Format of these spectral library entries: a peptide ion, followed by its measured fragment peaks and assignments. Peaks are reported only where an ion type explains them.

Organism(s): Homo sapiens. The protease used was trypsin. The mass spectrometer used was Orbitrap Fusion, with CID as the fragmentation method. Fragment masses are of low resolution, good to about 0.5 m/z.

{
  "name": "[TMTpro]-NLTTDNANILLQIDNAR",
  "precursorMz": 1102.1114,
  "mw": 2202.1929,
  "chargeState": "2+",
  "masses": [360.14, 419.28, 633.47, 716.44, 829.54, 849.48, 942.57, 1034.70, 1035.73, 1055.69, 1093.00, 1148.68, 1169.66, 1240.84, 1261.75, 1262.83, 1337.69, 1354.81, 1355.77, 1374.75, 1375.68, 1469.83, 1487.96, 1570.91, 1671.98, 1729.12, 1784.99, 1844.06],
  "heights": [0.139, 0.175, 0.169, 0.363, 0.271, 0.897, 0.360, 0.275, 0.129, 0.219, 0.186, 0.182, 0.206, 0.127, 0.351, 0.156, 0.106, 1.000, 0.352, 0.587, 0.102, 0.169, 0.299, 0.212, 0.246, 0.106, 0.200, 0.317],
  "label": ["y3", "b1", "b3", "y6", "y7", "b5", "y8", "b7", "b7 isotope", "y9", "precursor-H2O++", "b8", "y10", "y11", "b9", "b9 isotope", "y12-NH3", "y12", "y12 isotope", "b10", "b10 isotope", "y13", "b11", "y14", "y15", "b13", "y16", "b14"]
}
Chance of being right: 0.99